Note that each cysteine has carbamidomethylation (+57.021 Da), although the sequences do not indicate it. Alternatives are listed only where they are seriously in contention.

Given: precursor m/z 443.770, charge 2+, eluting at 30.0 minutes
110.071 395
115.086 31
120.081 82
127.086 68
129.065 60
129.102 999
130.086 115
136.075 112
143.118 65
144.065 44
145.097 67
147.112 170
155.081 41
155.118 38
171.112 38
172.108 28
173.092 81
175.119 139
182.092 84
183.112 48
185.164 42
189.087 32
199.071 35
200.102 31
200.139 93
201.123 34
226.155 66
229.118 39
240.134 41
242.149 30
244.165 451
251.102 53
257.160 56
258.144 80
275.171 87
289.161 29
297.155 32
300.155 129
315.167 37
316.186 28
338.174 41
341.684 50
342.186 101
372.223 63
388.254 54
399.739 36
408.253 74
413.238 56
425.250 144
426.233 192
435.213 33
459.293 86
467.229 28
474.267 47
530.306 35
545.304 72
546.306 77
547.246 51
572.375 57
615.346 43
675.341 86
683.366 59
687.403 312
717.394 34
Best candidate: AKDLALQK [0.50] / AKDIALQK [0.50]
I/L variants: identical fragment masses.
Annotation (first sequence): 147.11 y1, 275.17 y2, 388.25 y3, 459.29 y4, 572.38 y5, 687.40 y6, 408.25 y7²⁺, 200.14 b2, 315.17 b3, 129.10 y1-H2O, 130.09 y1-NH3, 257.16 y2-H2O, 258.14 y2-NH3, 399.74 y7-NH3²⁺, 183.11 b2-NH3, 297.16 b3-H2O, 300.16 internal DLA, 413.24 internal DLAL

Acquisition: Experimental condition: organism: Brassica napus; material: rapeseed protein isolate; extract: alkaline extraction, acid precipitation, soluble at pH 7.2, ultrafiltration 3 kDa. The protein sample was treated with trypsin for digestion. Note that the data were acquired on Orbitrap Exploris 480 with HCD fragmentation.